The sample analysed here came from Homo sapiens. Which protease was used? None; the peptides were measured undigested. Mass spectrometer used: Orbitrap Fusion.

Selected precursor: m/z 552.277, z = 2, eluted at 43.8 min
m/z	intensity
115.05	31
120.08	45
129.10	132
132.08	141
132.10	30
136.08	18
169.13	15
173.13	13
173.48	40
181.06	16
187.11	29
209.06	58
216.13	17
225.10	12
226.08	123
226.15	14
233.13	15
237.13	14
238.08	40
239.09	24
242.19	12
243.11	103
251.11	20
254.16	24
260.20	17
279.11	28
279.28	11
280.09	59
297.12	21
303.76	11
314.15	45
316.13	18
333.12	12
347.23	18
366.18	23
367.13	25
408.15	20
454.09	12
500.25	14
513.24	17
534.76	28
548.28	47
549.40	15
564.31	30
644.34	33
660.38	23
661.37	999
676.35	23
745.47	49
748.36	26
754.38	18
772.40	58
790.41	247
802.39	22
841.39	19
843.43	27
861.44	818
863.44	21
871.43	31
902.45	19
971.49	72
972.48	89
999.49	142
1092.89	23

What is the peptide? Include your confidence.
NQAEPREFL (very high, 99%)

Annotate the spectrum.
132.10 y1; 564.31 y4; 661.37 y5; 790.41 y6; 861.44 y7; 243.11 b2; 314.15 b3; 644.34 y5-NH3; 772.40 y6-H2O; 843.43 y7-H2O; 971.49 y8-H2O; 972.48 y8-NH3; 225.10 b2-H2O; 226.08 b2-NH3; 297.12 b3-NH3; 254.16 PR internal; 120.08 immonium F

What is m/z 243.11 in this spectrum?
The peak at m/z 243.11 belongs to b2, i.e. the first 2 residues (NQ), charge 1+.